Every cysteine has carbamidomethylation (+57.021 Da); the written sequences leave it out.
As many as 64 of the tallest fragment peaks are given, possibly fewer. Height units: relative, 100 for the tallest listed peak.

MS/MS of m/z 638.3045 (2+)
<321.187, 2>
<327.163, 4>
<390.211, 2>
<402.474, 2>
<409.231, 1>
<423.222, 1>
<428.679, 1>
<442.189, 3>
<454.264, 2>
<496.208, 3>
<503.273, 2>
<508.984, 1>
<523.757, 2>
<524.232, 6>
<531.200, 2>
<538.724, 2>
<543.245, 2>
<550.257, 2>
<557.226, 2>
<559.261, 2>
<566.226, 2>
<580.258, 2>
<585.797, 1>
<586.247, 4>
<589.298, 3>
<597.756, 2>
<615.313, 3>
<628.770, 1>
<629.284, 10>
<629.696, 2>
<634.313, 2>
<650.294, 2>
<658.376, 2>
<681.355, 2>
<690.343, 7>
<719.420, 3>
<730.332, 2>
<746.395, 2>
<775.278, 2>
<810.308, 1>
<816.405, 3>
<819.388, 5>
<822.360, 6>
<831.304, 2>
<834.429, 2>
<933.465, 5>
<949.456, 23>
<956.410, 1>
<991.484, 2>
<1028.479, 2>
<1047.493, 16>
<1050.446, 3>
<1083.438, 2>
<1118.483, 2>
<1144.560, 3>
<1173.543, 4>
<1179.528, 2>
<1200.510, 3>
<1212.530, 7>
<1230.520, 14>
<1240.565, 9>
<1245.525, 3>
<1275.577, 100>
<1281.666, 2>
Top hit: PMDIETAQNTR, probable, 85%
Precursor mass error: +1.5 ppm
Intensity explained: 46%
Protein: Uncharacterized protein (PDIGIT_LOCUS6802, A0A9W4XJC3)
Location: 319-329
Observed mass: 1274.594 Da
Peak identities:
precursor 1275.58
y9 1047.49
precursor-H2O 2+ 629.28
y6 690.34
y7 819.39
b5 586.25
y5 589.30

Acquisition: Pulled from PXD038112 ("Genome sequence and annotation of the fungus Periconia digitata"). Organism(s): Periconia digitata. The sample: strain: Y3 (CNCM I-4278); material: mycelium. Digested with trypsin. Which instrument? timsTOF Pro.